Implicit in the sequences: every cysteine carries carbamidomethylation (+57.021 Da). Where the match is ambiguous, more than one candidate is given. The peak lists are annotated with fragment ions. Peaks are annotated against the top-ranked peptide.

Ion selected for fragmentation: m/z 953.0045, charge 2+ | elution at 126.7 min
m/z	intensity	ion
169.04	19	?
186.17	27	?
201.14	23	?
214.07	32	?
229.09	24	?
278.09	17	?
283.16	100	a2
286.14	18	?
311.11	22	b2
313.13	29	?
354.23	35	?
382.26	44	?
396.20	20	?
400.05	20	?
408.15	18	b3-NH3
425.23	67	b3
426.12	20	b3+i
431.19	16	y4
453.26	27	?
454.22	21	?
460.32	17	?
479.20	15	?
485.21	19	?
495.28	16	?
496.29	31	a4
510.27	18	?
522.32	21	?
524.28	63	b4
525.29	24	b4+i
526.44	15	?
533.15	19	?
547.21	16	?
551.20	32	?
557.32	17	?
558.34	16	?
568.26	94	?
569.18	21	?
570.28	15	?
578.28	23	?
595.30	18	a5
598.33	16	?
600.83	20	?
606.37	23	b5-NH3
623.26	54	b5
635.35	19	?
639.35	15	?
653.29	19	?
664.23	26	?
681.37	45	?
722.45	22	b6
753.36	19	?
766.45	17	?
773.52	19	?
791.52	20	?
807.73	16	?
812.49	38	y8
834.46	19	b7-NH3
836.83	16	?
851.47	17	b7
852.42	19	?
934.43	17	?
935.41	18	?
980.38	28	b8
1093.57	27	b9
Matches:
* FYNVVVEELPANVADLL - 0.99
Monoisotopic mass: 1903.9931 Da
Error: +0.7 ppm
Matched intensity: 37%
Bond coverage: 9 of 16
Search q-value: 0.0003
Source protein: RNA helicase (LOC101252510, A0A3Q7HMP2)
Residues: 397-413

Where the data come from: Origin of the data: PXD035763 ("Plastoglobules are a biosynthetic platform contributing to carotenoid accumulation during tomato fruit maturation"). The sample originates from Solanum lycopersicum. Experimental condition: strain: Micro-Tom; material: fruit plastoglobules. The proteins underwent trypsin digestion. Instrument = Orbitrap Exploris 480. The fragment scans are low resolution (about ±0.5 m/z).